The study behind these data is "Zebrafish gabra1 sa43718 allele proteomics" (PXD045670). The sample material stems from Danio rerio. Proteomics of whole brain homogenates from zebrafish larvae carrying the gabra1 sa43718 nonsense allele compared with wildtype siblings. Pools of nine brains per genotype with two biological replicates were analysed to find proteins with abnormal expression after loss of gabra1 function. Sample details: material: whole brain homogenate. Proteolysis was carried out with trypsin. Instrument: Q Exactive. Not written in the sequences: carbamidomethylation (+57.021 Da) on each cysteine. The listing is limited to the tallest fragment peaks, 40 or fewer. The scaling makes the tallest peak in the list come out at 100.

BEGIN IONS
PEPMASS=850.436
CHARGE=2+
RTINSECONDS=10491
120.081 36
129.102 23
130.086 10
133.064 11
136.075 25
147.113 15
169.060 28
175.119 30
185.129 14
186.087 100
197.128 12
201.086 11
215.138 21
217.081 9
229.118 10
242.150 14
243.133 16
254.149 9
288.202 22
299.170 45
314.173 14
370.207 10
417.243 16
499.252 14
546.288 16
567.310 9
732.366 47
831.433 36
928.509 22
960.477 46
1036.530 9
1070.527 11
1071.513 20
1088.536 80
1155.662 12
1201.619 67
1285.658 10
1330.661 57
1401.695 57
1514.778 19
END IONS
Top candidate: GQLAEIQEVWEELR (0.99)
Modified residues: none | Calculated monoisotopic mass: 1698.8577 Da | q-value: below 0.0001 | Taxon: Danio rerio | Observed mass: 1698.857 Da | Order taken from the database: G1-Q2
Identified fragments:
175.12,y1
288.20,y2
417.24,y3
546.29,y4
732.37,y5
831.43,y6
960.48,y7
1088.54,y8
1201.62,y9
1330.66,y10
1401.70,y11
1514.78,y12
186.09,b2
299.17,b3
370.21,b4
499.25,b5
1070.53,y8-18
1071.51,y8-17
169.06,b2-17
185.13,internal LA
201.09,internal AE
215.14,internal EI-28
229.12,internal EV
242.15,internal QL
243.13,internal EI
314.17,internal LAE